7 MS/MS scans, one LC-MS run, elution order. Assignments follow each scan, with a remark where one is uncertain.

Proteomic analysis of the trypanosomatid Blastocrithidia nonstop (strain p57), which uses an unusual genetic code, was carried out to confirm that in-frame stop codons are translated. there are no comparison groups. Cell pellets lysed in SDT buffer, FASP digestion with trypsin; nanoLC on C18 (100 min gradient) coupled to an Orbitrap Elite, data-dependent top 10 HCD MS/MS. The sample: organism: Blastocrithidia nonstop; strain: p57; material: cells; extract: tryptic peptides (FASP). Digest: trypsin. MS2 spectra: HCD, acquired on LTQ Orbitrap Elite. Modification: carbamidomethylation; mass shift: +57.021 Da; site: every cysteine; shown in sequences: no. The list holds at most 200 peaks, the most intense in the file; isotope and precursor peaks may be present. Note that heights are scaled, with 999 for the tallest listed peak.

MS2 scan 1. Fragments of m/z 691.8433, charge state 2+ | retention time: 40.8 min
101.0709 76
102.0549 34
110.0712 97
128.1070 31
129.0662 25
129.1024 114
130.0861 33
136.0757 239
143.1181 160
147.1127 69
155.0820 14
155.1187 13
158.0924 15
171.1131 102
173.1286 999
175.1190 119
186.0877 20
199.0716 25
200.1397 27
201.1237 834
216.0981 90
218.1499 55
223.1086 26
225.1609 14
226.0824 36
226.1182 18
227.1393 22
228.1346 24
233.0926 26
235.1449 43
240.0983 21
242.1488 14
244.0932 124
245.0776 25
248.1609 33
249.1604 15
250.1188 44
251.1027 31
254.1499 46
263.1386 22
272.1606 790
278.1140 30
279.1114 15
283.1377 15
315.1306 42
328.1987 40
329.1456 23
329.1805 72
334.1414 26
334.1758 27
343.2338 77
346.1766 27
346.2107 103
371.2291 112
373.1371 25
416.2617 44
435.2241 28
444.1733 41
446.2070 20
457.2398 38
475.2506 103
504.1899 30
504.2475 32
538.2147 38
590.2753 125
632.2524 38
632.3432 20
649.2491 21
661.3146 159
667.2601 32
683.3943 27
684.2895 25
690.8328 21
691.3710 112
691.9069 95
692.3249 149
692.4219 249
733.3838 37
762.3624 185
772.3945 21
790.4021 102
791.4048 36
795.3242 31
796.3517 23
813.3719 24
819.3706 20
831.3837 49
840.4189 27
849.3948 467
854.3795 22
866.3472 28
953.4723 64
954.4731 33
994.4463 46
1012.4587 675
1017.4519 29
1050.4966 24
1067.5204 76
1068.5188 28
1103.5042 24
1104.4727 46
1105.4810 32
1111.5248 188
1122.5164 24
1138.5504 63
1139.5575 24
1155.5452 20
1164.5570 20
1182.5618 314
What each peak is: 101.0709 = imm. Q | 102.0549 = imm. E | 129.1024 = y1-H2O+ | 130.0861 = y1-NH3+ | 136.0757 = imm. Y | 143.1181 = int(VA-CO) | 147.1127 = y1+ | 171.1131 = int(VA) | 173.1286 = a2+ | 200.1397 = y2-H2O+ | 201.1237 = b2+ | 218.1499 = y2+ | 223.1086 = int(YS-CO) | 233.0926 = int(YS-H2O) | 235.1449 = int(VY-CO) | 245.0776 = int(DE) | 251.1027 = int(YS) | 254.1499 = b3-H2O+ | 263.1386 = int(VY) | 272.1606 = b3+ | 328.1987 = y3-H2O+ | 329.1456 = int(EQA) | 329.1805 = y3-NH3+ | 334.1758 = int(AVY) | 343.2338 = a4+ | 346.2107 = y3+ | 371.2291 = b4+ | 373.1371 = int(DEQ) | 444.1733 = int(ADEQ) | 457.2398 = y4-H2O+ | 475.2506 = y4+ | 590.2753 = y5+ | 661.3146 = y6+ | 762.3624 = y7+ | 831.3837 = y8-H2O+ | 849.3948 = y8+ | 994.4463 = y9-H2O+ | 1012.4587 = y9+ | 1111.5248 = y10+ | 1164.5570 = y11-H2O+ | 1182.5618 = y11+
Top candidate: TVAVYSTADEQAK (prob. 99%)
Mods: none; Error: -0.3 ppm; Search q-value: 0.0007

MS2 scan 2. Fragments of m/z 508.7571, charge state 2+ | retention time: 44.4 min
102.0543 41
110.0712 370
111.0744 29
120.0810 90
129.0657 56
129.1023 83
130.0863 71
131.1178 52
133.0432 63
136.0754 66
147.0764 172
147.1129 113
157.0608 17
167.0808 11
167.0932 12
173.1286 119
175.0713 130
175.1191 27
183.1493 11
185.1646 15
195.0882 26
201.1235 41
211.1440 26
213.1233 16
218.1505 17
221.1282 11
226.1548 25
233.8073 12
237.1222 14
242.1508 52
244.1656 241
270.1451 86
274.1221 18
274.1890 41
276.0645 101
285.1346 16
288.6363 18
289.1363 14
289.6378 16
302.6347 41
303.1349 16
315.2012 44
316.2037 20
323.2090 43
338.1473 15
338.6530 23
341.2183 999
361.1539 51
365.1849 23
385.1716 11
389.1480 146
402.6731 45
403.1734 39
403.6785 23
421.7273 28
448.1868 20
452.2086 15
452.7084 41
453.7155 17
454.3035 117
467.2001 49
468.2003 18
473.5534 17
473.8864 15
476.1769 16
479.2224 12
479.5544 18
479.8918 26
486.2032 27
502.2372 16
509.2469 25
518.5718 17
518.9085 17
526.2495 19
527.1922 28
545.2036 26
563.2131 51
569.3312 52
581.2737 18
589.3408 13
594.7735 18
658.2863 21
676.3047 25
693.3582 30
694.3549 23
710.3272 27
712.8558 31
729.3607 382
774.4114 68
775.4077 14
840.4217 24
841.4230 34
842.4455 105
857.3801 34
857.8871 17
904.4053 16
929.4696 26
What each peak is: 129.1023 = y1-H2O+ | 130.0863 = y1-NH3+ | 133.0432 = imm. C(cam) | 147.0764 = a2+ | 147.1129 = y1+ | 157.0608 = b2-H2O+ | 173.1286 = int(SI-CO) | 175.0713 = b2+ | 183.1493 = int(IP-CO) | 201.1235 = int(SI) | 211.1440 = int(IP) | 226.1548 = y2-H2O+ | 244.1656 = y2+ | 270.1451 = b3-H2O+ | 274.1221 = int(IC) | 276.0645 = int(CD) | 323.2090 = y3-H2O+ | 341.2183 = y3+ | 361.1539 = int(SIC) | 365.1849 = y6++ | 389.1480 = int(ICD) | 421.7273 = y7++ | 448.1868 = b4+ | 454.3035 = y4+ | 486.2032 = int(CDIP) | 502.2372 = int(ICDI) | 545.2036 = b5-H2O+ | 563.2131 = b5+ | 569.3312 = y5+ | 658.2863 = b6-H2O+ | 676.3047 = b6+ | 729.3607 = y6+ | 842.4455 = y7+ | 929.4696 = y8+
Top candidate: SSICDIPPK (prob. 99%)
Mods: only the fixed ones; Error: -1.2 ppm; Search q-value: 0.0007

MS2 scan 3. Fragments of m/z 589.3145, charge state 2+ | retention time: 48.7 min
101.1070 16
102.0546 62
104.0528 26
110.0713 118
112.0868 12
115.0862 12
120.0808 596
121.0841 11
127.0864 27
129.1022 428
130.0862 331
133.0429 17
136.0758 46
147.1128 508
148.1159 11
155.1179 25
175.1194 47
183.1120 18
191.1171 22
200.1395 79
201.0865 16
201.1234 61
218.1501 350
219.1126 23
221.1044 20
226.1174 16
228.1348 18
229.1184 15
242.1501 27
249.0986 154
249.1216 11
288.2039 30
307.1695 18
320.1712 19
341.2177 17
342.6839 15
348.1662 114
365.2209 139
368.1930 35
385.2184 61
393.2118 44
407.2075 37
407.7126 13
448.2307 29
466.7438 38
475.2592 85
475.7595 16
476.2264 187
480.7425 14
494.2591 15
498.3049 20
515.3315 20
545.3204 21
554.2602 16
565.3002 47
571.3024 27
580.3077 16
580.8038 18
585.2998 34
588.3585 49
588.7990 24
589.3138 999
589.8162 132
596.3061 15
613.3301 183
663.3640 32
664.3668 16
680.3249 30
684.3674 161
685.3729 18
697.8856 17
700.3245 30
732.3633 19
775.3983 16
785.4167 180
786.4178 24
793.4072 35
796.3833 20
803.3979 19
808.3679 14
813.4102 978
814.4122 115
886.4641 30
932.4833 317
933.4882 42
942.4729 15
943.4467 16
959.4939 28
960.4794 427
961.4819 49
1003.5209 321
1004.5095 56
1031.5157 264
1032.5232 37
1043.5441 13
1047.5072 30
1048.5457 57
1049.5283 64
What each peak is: 101.1070 = imm. K | 102.0546 = imm. E | 112.0868 = imm. R-NH3 | 120.0808 = imm. F | 121.0841 = imm. F 13C | 129.1022 = y1-H2O+ | 130.0862 = y1-NH3+ | 147.1128 = y1+ | 148.1159 = y1+ 13C | 191.1171 = int(FA-CO) | 200.1395 = y2-H2O+ | 201.0865 = int(AE) | 201.1234 = a2+ | 218.1501 = y2+ | 219.1126 = int(FA) | 229.1184 = b2+ | 307.1695 = b5++ | 342.6839 = b6++ | 365.2209 = y3+ | 368.1930 = b3-NH3+ | 385.2184 = b3+ | 407.2075 = b7++ | 407.7126 = b7++ 13C | 466.7438 = y8-NH3++ | 475.2592 = y8++ | 475.7595 = y8++ 13C | 480.7425 = b8++ | 494.2591 = y4+ | 498.3049 = b4+ | 565.3002 = y5+ | 580.3077 = prec-H2O++ | 580.8038 = prec-NH3++ | 589.3138 = prec++ | 589.8162 = prec++ 13C | 596.3061 = b5-NH3+ | 613.3301 = b5+ | 680.3249 = y6+ | 684.3674 = b6+ | 685.3729 = b6+ 13C | 775.3983 = y7-H2O+ | 785.4167 = a7+ | 786.4178 = a7+ 13C | 793.4072 = y7+ | 796.3833 = b7-NH3+ | 813.4102 = b7+ | 814.4122 = b7+ 13C | 932.4833 = y8-NH3+ | 933.4882 = y8-NH3+ 13C | 942.4729 = b8-H2O+ | 943.4467 = b8-NH3+ | 960.4794 = b8+ | 961.4819 = b8+ 13C | 1003.5209 = a9+ | 1031.5157 = b9+ | 1032.5232 = b9+ 13C | 1047.5072 = y9-NH3+
Top candidate: LDRLDAEFAK (prob. 99%)
Mods: none; Error: +0.5 ppm; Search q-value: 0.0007

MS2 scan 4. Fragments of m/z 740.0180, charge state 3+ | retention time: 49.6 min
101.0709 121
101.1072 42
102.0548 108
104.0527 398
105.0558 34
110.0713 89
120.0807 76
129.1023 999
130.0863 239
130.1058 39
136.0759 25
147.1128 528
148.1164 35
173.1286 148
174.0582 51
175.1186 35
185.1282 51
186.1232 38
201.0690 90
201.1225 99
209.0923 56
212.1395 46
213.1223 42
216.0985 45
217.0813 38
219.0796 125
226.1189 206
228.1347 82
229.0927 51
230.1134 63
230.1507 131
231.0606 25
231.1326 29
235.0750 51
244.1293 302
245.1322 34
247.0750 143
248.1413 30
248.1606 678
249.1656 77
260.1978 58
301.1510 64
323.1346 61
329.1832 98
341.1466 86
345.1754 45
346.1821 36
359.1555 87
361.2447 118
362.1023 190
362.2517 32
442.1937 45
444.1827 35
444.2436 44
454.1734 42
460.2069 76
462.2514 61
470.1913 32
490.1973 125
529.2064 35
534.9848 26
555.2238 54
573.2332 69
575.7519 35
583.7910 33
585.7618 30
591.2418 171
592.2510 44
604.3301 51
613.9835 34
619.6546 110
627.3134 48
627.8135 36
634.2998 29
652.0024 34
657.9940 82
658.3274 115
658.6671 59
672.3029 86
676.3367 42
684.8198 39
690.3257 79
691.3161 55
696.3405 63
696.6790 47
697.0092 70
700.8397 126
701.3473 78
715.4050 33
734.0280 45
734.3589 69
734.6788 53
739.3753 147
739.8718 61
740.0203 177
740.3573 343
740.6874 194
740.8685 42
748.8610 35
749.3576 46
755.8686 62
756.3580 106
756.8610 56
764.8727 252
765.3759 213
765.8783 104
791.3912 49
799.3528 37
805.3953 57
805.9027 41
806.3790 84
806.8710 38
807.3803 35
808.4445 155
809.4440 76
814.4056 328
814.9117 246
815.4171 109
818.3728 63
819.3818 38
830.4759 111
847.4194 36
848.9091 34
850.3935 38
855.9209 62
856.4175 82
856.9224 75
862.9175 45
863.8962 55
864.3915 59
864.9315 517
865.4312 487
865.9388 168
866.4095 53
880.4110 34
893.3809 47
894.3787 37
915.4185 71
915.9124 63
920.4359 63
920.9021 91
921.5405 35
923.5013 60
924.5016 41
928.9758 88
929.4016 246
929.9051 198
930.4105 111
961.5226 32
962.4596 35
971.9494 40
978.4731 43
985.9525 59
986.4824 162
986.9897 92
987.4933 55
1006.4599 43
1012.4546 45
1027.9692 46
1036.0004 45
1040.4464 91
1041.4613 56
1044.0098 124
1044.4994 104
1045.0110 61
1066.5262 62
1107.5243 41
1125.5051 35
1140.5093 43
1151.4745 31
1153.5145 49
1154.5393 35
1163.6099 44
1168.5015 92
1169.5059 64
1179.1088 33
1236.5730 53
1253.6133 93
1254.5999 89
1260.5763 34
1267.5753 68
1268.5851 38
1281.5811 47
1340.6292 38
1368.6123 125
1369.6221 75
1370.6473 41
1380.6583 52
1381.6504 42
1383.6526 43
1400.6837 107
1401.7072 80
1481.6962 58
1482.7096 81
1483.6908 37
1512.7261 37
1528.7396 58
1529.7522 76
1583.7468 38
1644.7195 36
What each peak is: 101.0709 = imm. Q | 101.1072 = imm. K | 102.0548 = imm. E | 104.0527 = imm. M | 105.0558 = imm. M 13C | 120.0807 = imm. F | 129.1023 = y1-H2O+ | 130.0863 = y1-NH3+ | 130.1058 = y1-H2O+ 13C | 136.0759 = imm. Y | 147.1128 = y1+ | 148.1164 = y1+ 13C | 173.1286 = int(TV-CO) | 201.1225 = int(TV) | 216.0985 = int(SQ) | 219.0796 = a2+ | 228.1347 = int(VQ) | 230.1507 = y2-H2O+ | 231.0606 = int(DD) | 231.1326 = y2-NH3+ | 244.1293 = int(DK) | 245.1322 = int(DK) 13C | 247.0750 = b2+ | 248.1606 = y2+ | 249.1656 = y2+ 13C | 329.1832 = int(TVQ) | 345.1754 = int(DKT) | 359.1555 = int(DDK) | 361.2447 = y3+ | 362.1023 = b3+ | 362.2517 = y3+ 13C | 444.2436 = int(DKTV) | 460.2069 = int(DDKT) | 462.2514 = y7++ | 490.1973 = b4+ | 573.2332 = b5-H2O+ | 583.7910 = y9++ | 591.2418 = b5+ | 604.3301 = y5+ | 619.6546 = y15+++ | 627.3134 = y10++ | 627.8135 = y10++ 13C | 657.9940 = y16+++ | 658.3274 = y16+++ 13C | 658.6671 = y16+++ 13C2 | 672.3029 = b6-H2O+ | 696.3405 = y17+++ | 696.6790 = y17+++ 13C | 697.0092 = y17+++ 13C2 | 700.8397 = y11++ | 701.3473 = y11++ 13C | 740.0203 = prec+++ | 740.3573 = prec+++ 13C | 740.6874 = prec+++ 13C2 | 755.8686 = y12-H2O++ | 756.3580 = y12-NH3++ | 756.8610 = y12-NH3++ 13C | 764.8727 = y12++ | 765.3759 = y12++ 13C | 765.8783 = y12++ 13C2 | 799.3528 = b13-NH3++ | 805.3953 = y13-H2O++ | 805.9027 = y13-H2O++ 13C | 814.4056 = y13++ | 814.9117 = y13++ 13C | 815.4171 = y13++ 13C2 | 818.3728 = b7+ | 819.3818 = b7+ 13C | 855.9209 = y14-H2O++ | 856.4175 = y14-NH3++ | 856.9224 = y14-NH3++ 13C | 864.9315 = y14++ | 865.4312 = y14++ 13C | 865.9388 = y14++ 13C2 | 920.9021 = b15-NH3++ | 923.5013 = y7+ | 924.5016 = y7+ 13C | 928.9758 = y15++ | 929.4016 = b15++ | 929.9051 = b15++ 13C | 930.4105 = b15++ 13C2 | 985.9525 = b16++ | 1027.9692 = b17-NH3++ | 1044.0098 = y17++ | 1253.6133 = y10+ | 1383.6526 = y11-NH3+ | 1400.6837 = y11+ | 1528.7396 = y12+ | 1529.7522 = y12+ 13C
Top candidate: MDDKTVQFSQDRYNEITK (prob. 99%)
Mods: none; Error: -2.3 ppm; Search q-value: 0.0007

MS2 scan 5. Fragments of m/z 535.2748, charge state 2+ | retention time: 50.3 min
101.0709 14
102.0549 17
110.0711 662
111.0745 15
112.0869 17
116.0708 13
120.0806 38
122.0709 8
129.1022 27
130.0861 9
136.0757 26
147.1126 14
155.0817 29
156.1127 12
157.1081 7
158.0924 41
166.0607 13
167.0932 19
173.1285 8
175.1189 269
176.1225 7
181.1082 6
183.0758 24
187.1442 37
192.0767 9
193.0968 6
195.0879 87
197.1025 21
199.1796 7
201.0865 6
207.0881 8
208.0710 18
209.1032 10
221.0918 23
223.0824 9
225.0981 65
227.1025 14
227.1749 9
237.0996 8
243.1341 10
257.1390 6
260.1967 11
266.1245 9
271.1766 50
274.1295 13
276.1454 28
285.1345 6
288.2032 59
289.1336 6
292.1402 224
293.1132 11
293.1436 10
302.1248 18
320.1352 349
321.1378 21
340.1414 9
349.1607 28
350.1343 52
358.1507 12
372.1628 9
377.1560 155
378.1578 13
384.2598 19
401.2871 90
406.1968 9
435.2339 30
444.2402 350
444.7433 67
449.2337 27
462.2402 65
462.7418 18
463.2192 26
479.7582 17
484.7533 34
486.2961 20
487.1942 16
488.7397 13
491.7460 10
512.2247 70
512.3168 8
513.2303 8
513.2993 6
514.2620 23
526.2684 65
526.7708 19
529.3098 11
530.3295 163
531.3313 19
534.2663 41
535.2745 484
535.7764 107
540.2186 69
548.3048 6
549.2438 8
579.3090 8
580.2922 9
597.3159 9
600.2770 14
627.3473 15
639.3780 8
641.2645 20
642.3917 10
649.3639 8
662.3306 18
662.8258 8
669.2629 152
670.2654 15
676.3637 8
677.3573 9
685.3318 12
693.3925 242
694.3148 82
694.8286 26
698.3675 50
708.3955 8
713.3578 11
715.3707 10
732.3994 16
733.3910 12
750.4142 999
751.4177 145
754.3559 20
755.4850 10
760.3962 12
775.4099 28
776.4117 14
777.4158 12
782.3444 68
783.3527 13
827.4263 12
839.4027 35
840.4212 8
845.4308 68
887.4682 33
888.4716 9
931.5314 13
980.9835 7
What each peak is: 101.0709 = imm. Q | 102.0549 = imm. E | 110.0711 = imm. H | 111.0745 = imm. H 13C | 112.0869 = imm. R-NH3 | 136.0757 = imm. Y | 155.0817 = a2+ | 157.1081 = y1-H2O+ | 158.0924 = y1-NH3+ | 167.0932 = int(HG-CO) | 175.1189 = y1+ | 176.1225 = y1+ 13C | 181.1082 = int(AH-CO) | 183.0758 = b2+ | 193.0968 = int(GY-CO) | 195.0879 = int(HG) | 199.1796 = int(II-CO) | 209.1032 = int(AH) | 221.0918 = int(GY) | 227.1749 = int(II) | 243.1341 = int(EI) | 266.1245 = int(AHG) | 271.1766 = y2-NH3+ | 288.2032 = y2+ | 292.1402 = a3+ | 293.1132 = int(YE) | 293.1436 = a3+ 13C | 302.1248 = b3-H2O+ | 320.1352 = b3+ | 321.1378 = b3+ 13C | 349.1607 = a4+ | 350.1343 = int(GYE) | 358.1507 = int(HGY) | 377.1560 = b4+ | 378.1578 = b4+ 13C | 384.2598 = y3-NH3+ | 401.2871 = y3+ | 406.1968 = int(YEI) | 435.2339 = y7-H2O++ | 444.2402 = y7++ | 444.7433 = y7++ 13C | 463.2192 = int(GYEI) | 479.7582 = y8++ | 487.1942 = int(HGYE) | 512.2247 = a5+ | 512.3168 = y4-H2O+ | 513.2303 = a5+ 13C | 513.2993 = y4-NH3+ | 526.2684 = prec-H2O++ | 526.7708 = prec-H2O++ 13C | 530.3295 = y4+ | 531.3313 = y4+ 13C | 535.2745 = prec++ | 535.7764 = prec++ 13C | 540.2186 = b5+ | 641.2645 = a6+ | 669.2629 = b6+ | 670.2654 = b6+ 13C | 676.3637 = y5-NH3+ | 693.3925 = y5+ | 732.3994 = y6-H2O+ | 733.3910 = y6-NH3+ | 750.4142 = y6+ | 751.4177 = y6+ 13C | 754.3559 = a7+ | 782.3444 = b7+ | 783.3527 = b7+ 13C | 887.4682 = y7+ | 888.4716 = y7+ 13C
Top candidate: [Gln->pyro-Glu]-QAHGYEIIR (prob. 99%)
Mods: cyclisation to pyroglutamate on the N-terminus; Error: -0.2 ppm; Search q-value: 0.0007

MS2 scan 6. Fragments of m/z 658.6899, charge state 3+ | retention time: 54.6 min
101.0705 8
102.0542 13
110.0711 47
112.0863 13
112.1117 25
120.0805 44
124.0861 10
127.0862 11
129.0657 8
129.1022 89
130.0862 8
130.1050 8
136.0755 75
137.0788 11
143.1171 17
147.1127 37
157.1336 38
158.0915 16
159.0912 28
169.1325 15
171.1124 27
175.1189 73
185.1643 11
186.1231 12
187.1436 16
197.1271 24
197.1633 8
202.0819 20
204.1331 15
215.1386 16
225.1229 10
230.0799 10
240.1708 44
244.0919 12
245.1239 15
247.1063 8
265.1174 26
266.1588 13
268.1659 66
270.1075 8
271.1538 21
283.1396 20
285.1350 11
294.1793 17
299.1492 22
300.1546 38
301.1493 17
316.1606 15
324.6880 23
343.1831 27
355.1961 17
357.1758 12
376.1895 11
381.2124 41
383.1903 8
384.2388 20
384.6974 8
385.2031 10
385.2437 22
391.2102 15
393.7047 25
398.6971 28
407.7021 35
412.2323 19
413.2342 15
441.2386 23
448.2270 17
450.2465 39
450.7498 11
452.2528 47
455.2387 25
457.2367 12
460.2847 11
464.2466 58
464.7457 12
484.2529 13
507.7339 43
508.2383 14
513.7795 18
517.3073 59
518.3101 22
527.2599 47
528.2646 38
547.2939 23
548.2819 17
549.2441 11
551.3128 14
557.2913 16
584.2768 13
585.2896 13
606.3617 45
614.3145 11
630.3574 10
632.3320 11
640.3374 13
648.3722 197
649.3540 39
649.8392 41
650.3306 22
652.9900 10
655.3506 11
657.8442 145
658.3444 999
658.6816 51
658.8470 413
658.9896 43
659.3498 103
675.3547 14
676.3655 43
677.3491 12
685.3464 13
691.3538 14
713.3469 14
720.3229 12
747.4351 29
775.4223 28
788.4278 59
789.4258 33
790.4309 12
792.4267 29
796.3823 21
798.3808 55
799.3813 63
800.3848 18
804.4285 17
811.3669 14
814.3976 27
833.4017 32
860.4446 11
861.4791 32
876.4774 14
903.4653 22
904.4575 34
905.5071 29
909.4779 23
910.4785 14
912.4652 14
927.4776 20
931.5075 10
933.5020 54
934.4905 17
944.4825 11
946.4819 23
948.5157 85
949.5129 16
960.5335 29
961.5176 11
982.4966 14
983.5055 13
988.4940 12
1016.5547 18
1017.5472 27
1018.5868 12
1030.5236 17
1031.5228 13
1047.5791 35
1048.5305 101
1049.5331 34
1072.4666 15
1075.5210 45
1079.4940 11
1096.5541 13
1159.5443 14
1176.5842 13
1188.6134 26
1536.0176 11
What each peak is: 110.0711 = imm. H | 120.0805 = imm. F | 129.1022 = y1-H2O+ | 130.0862 = y1-NH3+ | 130.1050 = y1-H2O+ 13C | 136.0755 = imm. Y | 137.0788 = imm. Y 13C | 147.1127 = y1+ | 266.1588 = b2+ | 268.1659 = int(PVA) | 283.1396 = int(VSN-H2O) | 294.1793 = y2+ | 301.1493 = int(VSN) | 324.6880 = y6++ | 355.1961 = int(PVAS) | 357.1758 = b5++ | 381.2124 = y3+ | 385.2031 = b3-H2O+ | 398.6971 = b6-H2O++ | 407.7021 = b6++ | 452.2528 = y4+ | 455.2387 = b7-H2O++ | 464.2466 = b7++ | 464.7457 = b7++ 13C | 513.7795 = b8++ | 548.2819 = b9-H2O++ | 549.2441 = int(HFYT) | 551.3128 = y5+ | 557.2913 = b9++ | 614.3145 = b10++ | 630.3574 = y6-H2O+ | 648.3722 = y6+ | 713.3469 = b5+ | 747.4351 = y7+ | 788.4278 = b14-H2O++ | 796.3823 = b6-H2O+ | 814.3976 = b6+ | 861.4791 = y8+ | 909.4779 = b7-H2O+ | 910.4785 = b7-H2O+ 13C | 927.4776 = b7+ | 948.5157 = y9+ | 949.5129 = y9+ 13C | 1047.5791 = y10+ | 1096.5541 = b9-NH3+
Top candidate: HKHFYTIVSNVPVASFK (prob. 50%) / HKHFYTVISNVPVASFK (prob. 25%)
These differ by one swap of neighbours.

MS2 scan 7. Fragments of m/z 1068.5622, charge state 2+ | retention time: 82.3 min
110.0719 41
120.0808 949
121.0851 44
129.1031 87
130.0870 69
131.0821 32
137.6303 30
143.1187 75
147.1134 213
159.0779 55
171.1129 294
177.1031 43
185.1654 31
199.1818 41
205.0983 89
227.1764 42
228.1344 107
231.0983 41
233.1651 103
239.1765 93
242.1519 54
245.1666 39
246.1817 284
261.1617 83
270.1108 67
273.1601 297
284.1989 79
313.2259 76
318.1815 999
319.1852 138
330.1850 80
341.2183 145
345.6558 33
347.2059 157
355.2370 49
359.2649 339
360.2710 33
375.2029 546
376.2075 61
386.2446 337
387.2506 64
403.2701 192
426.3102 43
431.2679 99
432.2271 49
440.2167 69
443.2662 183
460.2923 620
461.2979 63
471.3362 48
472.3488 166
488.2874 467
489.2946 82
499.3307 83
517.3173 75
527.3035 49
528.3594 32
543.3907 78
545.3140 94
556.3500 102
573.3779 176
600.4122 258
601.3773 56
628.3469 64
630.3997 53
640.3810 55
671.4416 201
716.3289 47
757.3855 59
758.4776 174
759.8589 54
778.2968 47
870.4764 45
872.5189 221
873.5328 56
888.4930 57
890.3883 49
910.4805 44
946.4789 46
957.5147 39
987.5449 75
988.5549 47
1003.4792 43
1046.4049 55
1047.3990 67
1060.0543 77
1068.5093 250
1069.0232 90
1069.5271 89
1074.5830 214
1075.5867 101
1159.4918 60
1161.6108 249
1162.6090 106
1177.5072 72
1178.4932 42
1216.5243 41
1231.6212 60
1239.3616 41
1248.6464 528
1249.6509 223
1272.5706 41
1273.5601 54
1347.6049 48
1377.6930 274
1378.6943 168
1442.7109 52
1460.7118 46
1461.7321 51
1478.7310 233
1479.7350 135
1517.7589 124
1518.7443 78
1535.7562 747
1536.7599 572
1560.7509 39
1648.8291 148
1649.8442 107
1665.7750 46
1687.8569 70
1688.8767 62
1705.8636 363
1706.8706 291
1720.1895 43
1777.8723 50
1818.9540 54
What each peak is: 120.0808 = imm. F | 121.0851 = imm. F 13C | 129.1031 = y1-H2O+ | 130.0870 = y1-NH3+ | 131.0821 = int(GT-CO) | 143.1187 = a2+ | 147.1134 = y1+ | 159.0779 = int(GT) | 171.1129 = b2+ | 177.1031 = int(GF-CO) | 199.1818 = int(II-CO) | 205.0983 = int(GF) | 227.1764 = int(II) | 228.1344 = int(GLG) | 231.0983 = int(TE) | 233.1651 = int(FL-CO) | 242.1519 = int(GAI) | 246.1817 = y2+ | 261.1617 = int(FL) | 284.1989 = int(LGL) | 318.1815 = b3+ | 319.1852 = b3+ 13C | 341.2183 = int(LGLG) | 355.2370 = int(GAII) | 359.2649 = y3+ | 360.2710 = y3+ 13C | 375.2029 = int(GFLG) | 376.2075 = int(GFLG) 13C | 403.2701 = a4+ | 431.2679 = b4+ | 460.2923 = a5+ | 461.2979 = a5+ 13C | 472.3488 = y4+ | 488.2874 = b5+ | 489.2946 = b5+ 13C | 543.3907 = y5+ | 573.3779 = a6+ | 600.4122 = y6+ | 601.3773 = b6+ | 640.3810 = b7-H2O+ | 671.4416 = y7+ | 758.4776 = y8+ | 759.8589 = y16-NH3++ | 870.4764 = b9-H2O+ | 872.5189 = y9+ | 888.4930 = b9+ | 957.5147 = b10-H2O+ | 987.5449 = y10+ | 988.5549 = y10+ 13C | 1060.0543 = prec-NH3++ | 1074.5830 = y11+ | 1075.5867 = y11+ 13C | 1161.6108 = y12+ | 1162.6090 = y12+ 13C | 1231.6212 = y13-NH3+ | 1248.6464 = y13+ | 1249.6509 = y13+ 13C | 1377.6930 = y14+ | 1378.6943 = y14+ 13C | 1460.7118 = y15-H2O+ | 1461.7321 = y15-NH3+ | 1478.7310 = y15+ | 1479.7350 = y15+ 13C | 1517.7589 = y16-H2O+ | 1535.7562 = y16+ | 1536.7599 = y16+ 13C | 1648.8291 = y17+ | 1649.8442 = y17+ 13C | 1687.8569 = y18-H2O+ | 1705.8636 = y18+ | 1706.8706 = y18+ 13C | 1777.8723 = b19+ | 1818.9540 = y19+
Top candidate: IGFLGLGTESSSDNSAGAIIVK (prob. 99%)
Mods: none; Error: -0.5 ppm; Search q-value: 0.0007